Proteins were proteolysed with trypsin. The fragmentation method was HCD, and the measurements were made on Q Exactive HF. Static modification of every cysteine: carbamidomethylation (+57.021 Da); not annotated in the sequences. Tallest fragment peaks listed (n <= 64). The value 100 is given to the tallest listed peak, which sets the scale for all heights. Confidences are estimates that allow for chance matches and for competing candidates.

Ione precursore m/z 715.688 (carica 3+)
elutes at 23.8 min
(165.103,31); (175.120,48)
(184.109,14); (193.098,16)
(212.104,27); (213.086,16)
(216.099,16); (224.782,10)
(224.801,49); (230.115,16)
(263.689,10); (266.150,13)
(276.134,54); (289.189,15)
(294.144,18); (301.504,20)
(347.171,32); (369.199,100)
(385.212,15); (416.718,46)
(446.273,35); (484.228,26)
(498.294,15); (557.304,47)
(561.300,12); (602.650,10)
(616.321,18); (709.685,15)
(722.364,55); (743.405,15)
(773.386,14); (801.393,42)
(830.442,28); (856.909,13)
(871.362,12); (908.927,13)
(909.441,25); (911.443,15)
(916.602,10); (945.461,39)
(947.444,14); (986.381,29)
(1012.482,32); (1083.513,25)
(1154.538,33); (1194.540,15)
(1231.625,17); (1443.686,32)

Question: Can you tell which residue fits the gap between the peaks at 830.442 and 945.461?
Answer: A difference of 115.019 is observed; it matches aspartate (D), residue mass 115.027.

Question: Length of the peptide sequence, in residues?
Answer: It has 21 residues.

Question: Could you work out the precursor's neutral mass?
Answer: The neutral mass is 2144.042 Da, from (m/z − 1.00728) × 3.

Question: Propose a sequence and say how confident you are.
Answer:
* QTVSQGTPDGTKDSSVGPVER, 0.99

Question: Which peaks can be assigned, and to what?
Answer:
y1	175.120
b2-H2O	212.104
b2-NH3	213.086
b2	230.115
y3-H2O	385.212
y5	557.304
y12²⁺	616.321
parent-H2O³⁺	709.685
y14²⁺	722.364
y7	743.405
y16²⁺	801.393
y8	830.442
y17-NH3²⁺	856.909
y18²⁺	908.927
y9	945.461
y12	1231.625
y14	1443.686
Probable second peptide in the scan: GYTYDRDDVTAR (2+, m/z 716.33): y4 446.273, y5 561.300, b7 871.362, b8 986.381